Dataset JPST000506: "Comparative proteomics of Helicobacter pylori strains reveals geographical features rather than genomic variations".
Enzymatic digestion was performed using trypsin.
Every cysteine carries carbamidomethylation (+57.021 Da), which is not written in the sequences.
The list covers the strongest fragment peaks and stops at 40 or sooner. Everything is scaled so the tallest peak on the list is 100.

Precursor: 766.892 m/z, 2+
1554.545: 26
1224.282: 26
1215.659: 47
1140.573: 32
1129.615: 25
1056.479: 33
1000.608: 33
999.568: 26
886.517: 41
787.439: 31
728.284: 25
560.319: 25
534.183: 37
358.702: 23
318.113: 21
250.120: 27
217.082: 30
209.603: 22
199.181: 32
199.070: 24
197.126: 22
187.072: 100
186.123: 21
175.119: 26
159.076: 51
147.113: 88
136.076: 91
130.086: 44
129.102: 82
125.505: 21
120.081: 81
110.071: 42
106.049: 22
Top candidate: DAMSEIVLNHLYK
Certainty: very strong
Modified residues: none
Calculated mass: 1531.7705 Da
Backbone bonds with an ion: 7 of 12
Source protein: DNA gyrase subunit A (gyrA, P48370)
Observed mass: 1531.769 Da
Residues the ladder does not order: D1-A2, S4-E5, L8-N9, H10-Y12
Peak identities: 110.071 [immonium H], 129.102 [y1-H2O], 130.086 [y1-NH3], 136.076 [immonium Y], 147.113 [y1], 159.076 [a2], 187.072 [b2], 199.070 [internal SE-H2O], 217.082 [internal SE], 318.113 [b3], 534.183 [b5], 560.319 [y4], 787.439 [y6], 886.517 [y7], 1215.659 [y10]